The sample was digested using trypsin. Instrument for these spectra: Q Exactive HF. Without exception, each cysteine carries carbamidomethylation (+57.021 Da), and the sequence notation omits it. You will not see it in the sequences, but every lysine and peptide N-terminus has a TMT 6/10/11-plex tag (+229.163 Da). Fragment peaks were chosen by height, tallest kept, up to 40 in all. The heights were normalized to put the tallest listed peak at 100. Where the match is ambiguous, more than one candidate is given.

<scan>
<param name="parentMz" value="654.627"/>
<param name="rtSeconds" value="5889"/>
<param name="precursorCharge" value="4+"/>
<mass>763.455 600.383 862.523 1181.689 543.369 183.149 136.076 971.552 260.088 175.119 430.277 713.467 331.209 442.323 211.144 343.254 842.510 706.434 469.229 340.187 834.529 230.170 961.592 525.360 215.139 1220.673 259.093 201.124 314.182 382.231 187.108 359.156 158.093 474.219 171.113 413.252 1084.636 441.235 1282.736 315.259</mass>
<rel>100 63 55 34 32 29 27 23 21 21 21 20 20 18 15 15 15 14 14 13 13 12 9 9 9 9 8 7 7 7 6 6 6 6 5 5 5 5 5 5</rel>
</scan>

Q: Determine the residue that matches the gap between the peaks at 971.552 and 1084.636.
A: The two peaks differ by 113.084; this matches leucine or isoleucine (L/I), residue mass 113.084.

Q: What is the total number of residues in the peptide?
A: 23 amino acid residues.

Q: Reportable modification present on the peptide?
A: No.

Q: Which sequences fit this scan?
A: LVTYGVVSGDITPIEEIGIVGVR [99%]

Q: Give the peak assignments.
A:
y1 +R 175.119
y3 +GV 331.209
y4 +V 430.277
y6 +GI 600.383
y7 +I 713.467
y8 +E 842.510
y9 +E 971.552
y10 +I 1084.636
y11 +P 1181.689
y12 +T 1282.736
b1 +L 343.254
b2 +V 442.323
b3 +T 543.369
b4 +Y 706.434
b5 +G 763.455
b6 +V 862.523
b7 +V 961.592
b10 +SGD 1220.673
y1-NH3 158.093
y3-NH3 314.182
y4-NH3 413.252
b3-H2O 525.360
a1 315.259
a6 834.529
internal-IG 171.113
internal-PI-CO 183.149
internal-VS 187.108
internal-VT 201.124
internal-PI 211.144
internal-IT 215.139
internal-EE 259.093
internal-SGD 260.088
internal-PIE 340.187
internal-VSGD 359.156
internal-TPIE 441.235
internal-PIEE 469.229
imm. Y 136.076
intact tag 230.170

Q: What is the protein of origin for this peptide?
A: Allophycocyanin alpha chain (apcA, P06112, Synechococcus sp.), residues 91 to 113.

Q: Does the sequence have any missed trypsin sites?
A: The peptide contains none.

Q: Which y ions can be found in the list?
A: y1, y3, y4, y6, y7, y8, y9, y10, y11 and y12.

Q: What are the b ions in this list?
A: b1, b2, b3, b4, b5, b6, b7 and b10.